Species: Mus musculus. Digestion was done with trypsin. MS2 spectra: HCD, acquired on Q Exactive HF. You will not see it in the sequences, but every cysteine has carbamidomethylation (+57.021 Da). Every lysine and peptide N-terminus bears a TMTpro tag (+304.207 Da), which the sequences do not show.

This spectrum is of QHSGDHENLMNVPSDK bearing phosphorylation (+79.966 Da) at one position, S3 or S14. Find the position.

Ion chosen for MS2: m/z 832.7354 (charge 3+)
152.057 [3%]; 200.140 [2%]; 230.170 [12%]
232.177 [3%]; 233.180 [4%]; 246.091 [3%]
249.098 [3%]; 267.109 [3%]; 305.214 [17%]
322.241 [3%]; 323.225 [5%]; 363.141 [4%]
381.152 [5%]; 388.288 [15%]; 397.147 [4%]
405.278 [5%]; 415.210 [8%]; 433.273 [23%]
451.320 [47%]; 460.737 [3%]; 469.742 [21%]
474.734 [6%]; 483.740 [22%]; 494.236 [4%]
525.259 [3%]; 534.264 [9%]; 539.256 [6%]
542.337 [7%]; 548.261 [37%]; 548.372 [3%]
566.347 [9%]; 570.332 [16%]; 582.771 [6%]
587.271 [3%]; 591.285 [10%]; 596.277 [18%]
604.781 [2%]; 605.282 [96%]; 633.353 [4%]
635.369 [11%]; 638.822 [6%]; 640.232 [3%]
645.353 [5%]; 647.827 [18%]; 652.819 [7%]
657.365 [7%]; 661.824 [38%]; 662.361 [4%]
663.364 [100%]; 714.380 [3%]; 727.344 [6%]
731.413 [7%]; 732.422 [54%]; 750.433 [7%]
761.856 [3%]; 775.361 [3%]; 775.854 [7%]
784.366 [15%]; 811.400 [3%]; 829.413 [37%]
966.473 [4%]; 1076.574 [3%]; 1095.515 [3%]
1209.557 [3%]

Site assignment: S14 (QHSGDHENLMNVPS(+79.97)DK). The modification must be on S14, not on S3, to fit b_7^2 at 548.261, b_8^2 at 605.282 and b_9^2 at 661.824.

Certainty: high
Explained peaks:
- internal-MN, 246.091
- internal-HE-18, 249.098
- internal-HE, 267.109
- intact tag, 305.214
- internal-HEN-18, 363.141
- internal-HEN, 381.152
- internal-HSGD, 397.147
- a_1, 405.278
- b_5^2, 415.210
- b_1, 433.273
- y_1, 451.320
- b_6-18^2, 474.734
- b_6^2, 483.740
- internal-HENL, 494.236
- b_7-18^2, 539.256
- a_2, 542.337
- b_7^2, 548.261
- y_2, 566.347
- b_2, 570.332
- b_8-18^2, 596.277
- b_8^2, 605.282
- y_3-98, 635.369
- b_9-18^2, 652.819
- b_3, 657.365
- b_9^2, 661.824
- b_4, 714.380
- b_10^2, 727.344
- y_4-98, 732.422
- b_11-18^2, 775.361
- b_11-17^2, 775.854
- b_11^2, 784.366
- b_5-18, 811.400
- b_5, 829.413
- b_6, 966.473
- y_7-98, 1076.574
- b_7, 1095.515
- b_8, 1209.557